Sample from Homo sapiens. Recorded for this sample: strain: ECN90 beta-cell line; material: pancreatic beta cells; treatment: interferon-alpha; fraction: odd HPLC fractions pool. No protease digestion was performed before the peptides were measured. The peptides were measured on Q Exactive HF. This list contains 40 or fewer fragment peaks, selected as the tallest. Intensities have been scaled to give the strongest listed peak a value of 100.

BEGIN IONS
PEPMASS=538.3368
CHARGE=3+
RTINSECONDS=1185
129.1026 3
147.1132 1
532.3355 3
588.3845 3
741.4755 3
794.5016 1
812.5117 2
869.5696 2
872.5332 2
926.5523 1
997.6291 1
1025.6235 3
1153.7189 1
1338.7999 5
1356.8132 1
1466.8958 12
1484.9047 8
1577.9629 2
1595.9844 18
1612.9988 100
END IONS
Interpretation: KKVRGTAKANVGAGKK
Conf.: 0.90
PTMs: none
Monoisotopic mass: 1611.9897 Da
Precursor error: -0.7 ppm
Matched intensity: 82%
Cleavages seen: 7 of 15
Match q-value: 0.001
Precursor neutral mass: 1611.989 Da
Residues the ladder does not order: V3-A7, A9-V11, G12-G14
Identified fragments: y1 = 147.11, y9 = 872.53, y14 = 1356.81, y15 = 1484.90, b2++ = 129.10, b7 = 741.48, b8 = 869.57, b11 = 1153.72, b14 = 1338.80, b15 = 1466.90, y10-NH3 = 926.55, precursor-H2O+++ = 532.34, precursor = 1613.00